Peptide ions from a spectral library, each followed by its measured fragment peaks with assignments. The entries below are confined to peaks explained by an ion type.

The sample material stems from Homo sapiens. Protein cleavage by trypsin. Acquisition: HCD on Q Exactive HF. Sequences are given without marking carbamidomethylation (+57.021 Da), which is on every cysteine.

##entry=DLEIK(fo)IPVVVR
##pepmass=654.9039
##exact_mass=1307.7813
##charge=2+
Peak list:
> 102.056	37 <imm(E)>
> 158.093	10 <y1-NH3>
> 175.119	100 <y1>
> 201.124	57 <a2>
> 229.118	34 <b2>
> 274.189	9 <y2>
> 358.159	29 <b3>
> 373.257	24 <y3>
> 471.248	10 <b4>
> 569.383	46 <y5>
> 627.340	10 <b5>
> 682.464	14 <y6>
> 838.556	35 <y7>
Confidence in the match: 90%

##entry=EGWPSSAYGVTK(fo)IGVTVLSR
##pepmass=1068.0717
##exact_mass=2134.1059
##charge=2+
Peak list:
> 157.098	7 <int GV>
> 159.093	55 <imm(W)>
> 167.084	8 <int PS-H2O>
> 175.121	18 <y1>
> 185.094	13 <int PS>
> 254.115	10 <int PSS-H2O>
> 262.154	12 <y2>
> 272.125	6 <int PSS>
> 343.166	16 <int PSSA>
> 355.142	6 <b3-H2O>
> 373.152	9 <b3>
> 375.242	14 <y3>
> 470.211	8 <b4>
> 474.313	8 <y4>
> 575.355	31 <y5>
> 674.423	9 <y6>
> 731.449	72 <y7>
> 844.531	45 <y8>
> 873.500	8 <y17-NH3++>
> 882.000	50 <y17++>
> 972.494	8 <b19-NH3++>
> 975.055	10 <y18++>
> 1000.602	24 <y9>
> 1101.668	97 <y10>
> 1200.751	24 <y11>
> 1257.763	100 <y12>
> 1420.838	78 <y13>
> 1491.872	33 <y14>
> 1578.893	27 <y15>
> 1665.912	22 <y16>
> 1762.973	34 <y17>
Confidence in the match: 90%